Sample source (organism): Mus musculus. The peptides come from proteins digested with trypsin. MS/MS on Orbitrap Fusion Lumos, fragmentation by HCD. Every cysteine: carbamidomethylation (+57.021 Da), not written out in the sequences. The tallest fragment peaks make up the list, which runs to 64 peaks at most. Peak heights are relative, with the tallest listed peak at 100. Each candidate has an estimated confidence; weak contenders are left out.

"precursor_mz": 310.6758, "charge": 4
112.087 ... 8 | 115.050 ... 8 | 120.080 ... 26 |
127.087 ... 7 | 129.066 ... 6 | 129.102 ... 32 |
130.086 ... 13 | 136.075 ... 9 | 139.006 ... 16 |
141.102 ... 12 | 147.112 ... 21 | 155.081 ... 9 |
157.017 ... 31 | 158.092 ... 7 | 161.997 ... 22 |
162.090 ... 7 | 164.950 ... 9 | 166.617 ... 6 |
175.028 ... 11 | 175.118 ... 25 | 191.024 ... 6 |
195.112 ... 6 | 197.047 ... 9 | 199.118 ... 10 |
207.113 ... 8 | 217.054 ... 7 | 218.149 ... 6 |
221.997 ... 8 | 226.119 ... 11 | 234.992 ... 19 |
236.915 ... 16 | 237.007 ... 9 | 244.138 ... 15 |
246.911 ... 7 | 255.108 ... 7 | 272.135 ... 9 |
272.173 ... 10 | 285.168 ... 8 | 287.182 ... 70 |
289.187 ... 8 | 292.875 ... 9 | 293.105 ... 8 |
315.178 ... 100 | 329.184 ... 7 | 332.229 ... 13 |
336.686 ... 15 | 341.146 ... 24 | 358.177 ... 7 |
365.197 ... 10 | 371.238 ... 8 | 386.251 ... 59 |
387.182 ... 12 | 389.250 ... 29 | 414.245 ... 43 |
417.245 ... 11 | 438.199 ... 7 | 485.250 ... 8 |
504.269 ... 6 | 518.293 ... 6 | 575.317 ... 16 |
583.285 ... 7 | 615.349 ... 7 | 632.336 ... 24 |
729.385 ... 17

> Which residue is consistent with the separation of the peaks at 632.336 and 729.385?
For a gap of 97.049, the match is proline (P), with residue mass 97.053.

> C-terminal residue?
K = lysine.

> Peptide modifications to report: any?
Yes. To report: a diglycine remnant of ubiquitin on K10.

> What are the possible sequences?
RSAVPPGADK[GG]K
Reliability: firm, 99%

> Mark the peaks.
112.087 (imm(R-NH3)); 129.102 (y1-H2O); 130.086 (y1-NH3); 147.112 (y1); 158.092 (b3^2+); 226.119 (int. PGA); 244.138 (b2); 287.182 (a3); 315.178 (b3); 341.146 (int. PGAD); 365.197 (y6^2+); 371.238 (y2-H2O); 386.251 (a4); 389.250 (y2); 414.245 (b4); 438.199 (int. PPGAD); 575.317 (y4); 583.285 (int. PGADK[GG]); 632.336 (y5); 729.385 (y6)